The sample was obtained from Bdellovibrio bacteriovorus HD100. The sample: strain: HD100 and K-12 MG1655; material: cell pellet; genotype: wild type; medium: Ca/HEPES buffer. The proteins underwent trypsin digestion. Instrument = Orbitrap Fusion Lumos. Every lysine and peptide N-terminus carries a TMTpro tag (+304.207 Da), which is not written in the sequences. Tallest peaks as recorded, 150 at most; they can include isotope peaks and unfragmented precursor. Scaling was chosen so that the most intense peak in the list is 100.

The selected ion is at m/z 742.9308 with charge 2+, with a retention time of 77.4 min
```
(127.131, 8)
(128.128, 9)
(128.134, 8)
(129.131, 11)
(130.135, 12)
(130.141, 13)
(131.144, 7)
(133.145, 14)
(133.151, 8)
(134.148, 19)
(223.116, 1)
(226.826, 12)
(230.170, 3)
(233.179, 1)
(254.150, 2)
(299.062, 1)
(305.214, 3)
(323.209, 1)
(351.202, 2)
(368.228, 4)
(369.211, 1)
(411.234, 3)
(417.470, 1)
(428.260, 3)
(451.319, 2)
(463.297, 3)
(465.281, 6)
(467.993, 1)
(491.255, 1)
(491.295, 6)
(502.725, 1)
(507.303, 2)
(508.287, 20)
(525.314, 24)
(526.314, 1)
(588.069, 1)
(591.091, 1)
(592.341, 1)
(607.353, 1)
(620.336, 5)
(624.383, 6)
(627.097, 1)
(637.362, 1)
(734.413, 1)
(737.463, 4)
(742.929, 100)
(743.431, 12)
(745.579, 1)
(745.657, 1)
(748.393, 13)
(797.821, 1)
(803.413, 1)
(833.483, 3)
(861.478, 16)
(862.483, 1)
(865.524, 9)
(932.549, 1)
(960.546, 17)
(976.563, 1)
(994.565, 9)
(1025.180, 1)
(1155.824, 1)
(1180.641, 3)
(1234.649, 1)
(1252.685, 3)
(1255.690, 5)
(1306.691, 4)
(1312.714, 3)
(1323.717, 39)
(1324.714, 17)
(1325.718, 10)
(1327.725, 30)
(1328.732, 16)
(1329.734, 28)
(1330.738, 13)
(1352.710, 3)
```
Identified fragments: y4 = 428.260, y5 +P = 525.314, y6 +V = 624.383, y7 +L = 737.463, y8 +Q = 865.524, y9 +E = 994.565, b1 +W = 491.295, b2 +E = 620.336, b3 +Q = 748.393, b4 +L = 861.478, b5 +V = 960.546, y4-NH3 = 411.234, y5-NH3 = 508.287, y6-NH3 = 607.353, y9-H2O = 976.563, a1 = 463.297, a2 = 592.341, a4 = 833.483, a5 = 932.549, p-NH3^2+ = 734.413, p^2+ = 742.929, internal PGV = 254.150, internal VPPG = 351.202, tag ion = 305.214, tag reporter = 127.131, tag reporter = 128.128, tag reporter = 128.134, tag reporter = 129.131, tag reporter = 130.135, tag reporter = 130.141, tag reporter = 131.144, tag reporter = 133.145, tag reporter = 133.151, tag reporter = 134.148, y5 iso1 = 526.314, p^2+ iso1 = 743.431, b4 iso1 = 862.483
Possible identities:
- WEQLVPPGVR 99%
Precursor mass error: -0.1 ppm
Bonds covered: 6 of 9
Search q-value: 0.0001
From protein: Nicotinate-nucleotide adenylyltransferase (Bd2547, Q6MK64)
Precursor neutral mass: 1483.847 Da
Order not fixed by the main ion series: P7-R10